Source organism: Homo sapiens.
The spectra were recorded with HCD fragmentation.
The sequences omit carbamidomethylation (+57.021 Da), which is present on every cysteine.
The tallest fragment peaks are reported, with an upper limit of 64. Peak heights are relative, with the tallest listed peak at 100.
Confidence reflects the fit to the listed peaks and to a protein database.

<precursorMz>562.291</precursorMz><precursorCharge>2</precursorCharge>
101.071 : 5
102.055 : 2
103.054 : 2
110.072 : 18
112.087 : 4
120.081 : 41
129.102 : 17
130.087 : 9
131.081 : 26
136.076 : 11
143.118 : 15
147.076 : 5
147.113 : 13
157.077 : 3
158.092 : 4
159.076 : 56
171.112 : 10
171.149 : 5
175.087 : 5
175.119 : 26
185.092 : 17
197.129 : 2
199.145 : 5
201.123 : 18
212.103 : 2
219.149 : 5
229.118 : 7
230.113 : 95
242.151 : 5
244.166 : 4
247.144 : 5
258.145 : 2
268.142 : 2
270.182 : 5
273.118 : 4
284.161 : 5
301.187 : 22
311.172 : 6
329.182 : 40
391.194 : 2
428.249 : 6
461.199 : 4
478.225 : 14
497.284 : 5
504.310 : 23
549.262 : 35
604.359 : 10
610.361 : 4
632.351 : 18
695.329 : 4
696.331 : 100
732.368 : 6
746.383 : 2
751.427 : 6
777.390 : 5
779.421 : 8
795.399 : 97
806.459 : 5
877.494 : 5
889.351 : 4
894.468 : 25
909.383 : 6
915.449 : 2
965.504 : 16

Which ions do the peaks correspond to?
m/z 175.119: y1 +R
m/z 391.194: y3 +TD
m/z 478.225: y4 +S
m/z 549.262: y5 +A
m/z 696.331: y6 +F
m/z 795.399: y7 +V
m/z 894.468: y8 +V
m/z 965.504: y9 +A
m/z 159.076: b2 +SA
m/z 230.113: b3 +A
m/z 329.182: b4 +V
m/z 428.249: b5 +V
m/z 158.092: y1-NH3
m/z 273.118: y2-NH3
m/z 461.199: y4-NH3
m/z 777.390: y7-H2O
m/z 212.103: b3-H2O
m/z 311.172: b4-H2O
m/z 131.081: a2
m/z 301.187: a4
m/z 143.118: int. AV-CO
m/z 171.112: int. AV
m/z 171.149: int. VV-CO
m/z 199.145: int. VV
m/z 219.149: int. VF-CO
m/z 242.151: int. AAV
m/z 247.144: int. VF
m/z 270.182: int. AVV
m/z 112.087: imm(R-NH3)
m/z 120.081: imm(F)

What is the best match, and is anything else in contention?
SAAVVFASTDR (very strong, 99%)

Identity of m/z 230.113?
Identity of m/z 230.113: b3 - the first 3 residues (SAA), charge 1+.

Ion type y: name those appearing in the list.
y1, y3, y4, y5, y6, y7, y8 and y9.

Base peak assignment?
What appears at m/z 696.331 is y6, namely the last 6 residues (FASTDR), charge 1+.

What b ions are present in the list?
b2, b3, b4 and b5.